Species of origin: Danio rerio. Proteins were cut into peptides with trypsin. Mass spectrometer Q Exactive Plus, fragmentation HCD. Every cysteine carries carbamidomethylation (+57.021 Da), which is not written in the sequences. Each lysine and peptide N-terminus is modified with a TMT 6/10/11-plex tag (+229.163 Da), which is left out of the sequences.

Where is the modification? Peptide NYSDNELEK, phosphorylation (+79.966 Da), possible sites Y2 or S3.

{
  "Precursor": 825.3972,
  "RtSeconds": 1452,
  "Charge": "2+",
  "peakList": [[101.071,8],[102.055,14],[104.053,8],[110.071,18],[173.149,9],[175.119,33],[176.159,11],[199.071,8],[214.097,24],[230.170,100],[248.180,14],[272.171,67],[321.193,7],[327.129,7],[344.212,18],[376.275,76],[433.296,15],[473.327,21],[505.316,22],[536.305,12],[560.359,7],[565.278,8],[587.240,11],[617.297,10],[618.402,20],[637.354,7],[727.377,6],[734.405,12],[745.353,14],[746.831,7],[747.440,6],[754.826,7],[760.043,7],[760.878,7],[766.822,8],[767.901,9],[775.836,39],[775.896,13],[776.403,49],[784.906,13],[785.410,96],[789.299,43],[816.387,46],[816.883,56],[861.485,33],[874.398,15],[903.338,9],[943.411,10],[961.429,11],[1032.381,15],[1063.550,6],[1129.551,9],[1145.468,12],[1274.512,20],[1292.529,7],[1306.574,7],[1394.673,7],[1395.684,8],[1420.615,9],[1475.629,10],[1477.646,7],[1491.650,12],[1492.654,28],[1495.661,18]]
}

The ions b2 at 587.240 and y7 at 1063.550 fit Y2 and not S3. The residue carrying it is Y2: NY(+79.97)SDNELEK.

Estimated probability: 99%
Peak annotations: imm E 102.06 | cleaved tag 230.17 | b1 344.21 | y1 376.28 | y2 505.32 | b2 587.24 | y3 618.40 | y4 747.44 | p-H3PO4++ 776.40 | b4 789.30 | p-H2O++ 816.39 | p-NH3++ 816.88 | y5 861.49 | b5 903.34 | b6 1032.38 | y7 1063.55 | b7 1145.47 | b8 1274.51 | y8 1306.57